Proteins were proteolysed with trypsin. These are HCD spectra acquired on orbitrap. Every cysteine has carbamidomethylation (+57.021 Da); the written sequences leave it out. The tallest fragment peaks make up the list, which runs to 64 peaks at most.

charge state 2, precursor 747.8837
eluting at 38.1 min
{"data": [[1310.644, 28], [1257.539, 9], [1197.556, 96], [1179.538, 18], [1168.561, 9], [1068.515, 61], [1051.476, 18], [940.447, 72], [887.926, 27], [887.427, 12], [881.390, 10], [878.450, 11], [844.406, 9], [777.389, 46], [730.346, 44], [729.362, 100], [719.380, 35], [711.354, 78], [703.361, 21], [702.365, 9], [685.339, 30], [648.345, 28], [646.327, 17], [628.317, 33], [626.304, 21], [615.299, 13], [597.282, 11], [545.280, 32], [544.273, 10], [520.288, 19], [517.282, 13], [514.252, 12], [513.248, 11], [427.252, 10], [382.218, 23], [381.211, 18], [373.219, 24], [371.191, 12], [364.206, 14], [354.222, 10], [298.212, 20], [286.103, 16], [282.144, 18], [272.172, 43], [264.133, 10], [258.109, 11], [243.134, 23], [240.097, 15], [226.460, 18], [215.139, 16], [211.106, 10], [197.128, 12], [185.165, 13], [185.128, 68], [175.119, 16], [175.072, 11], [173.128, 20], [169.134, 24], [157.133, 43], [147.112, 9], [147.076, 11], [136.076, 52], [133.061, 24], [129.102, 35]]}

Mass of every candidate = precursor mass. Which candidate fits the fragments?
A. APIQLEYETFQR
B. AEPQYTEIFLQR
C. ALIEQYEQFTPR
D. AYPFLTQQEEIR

Answer: C (ALIEQYEQFTPR).

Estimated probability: 99%
Marked peaks: 136.076: imm. Y, 157.133: a2, 175.119: y1, 185.128: b2, 215.139: internal IE-28, 240.097: internal EQ-18, 243.134: internal IE, 258.109: internal EQ, 272.172: y2, 298.212: b3, 371.191: internal IEQ, 373.219: y3, 427.252: b4, 520.288: y4, 648.345: y5, 703.361: y11-18^2+, 777.389: y6, 940.447: y7, 1051.476: y8-17, 1068.515: y8, 1179.538: y9-18, 1197.556: y9, 1310.644: y10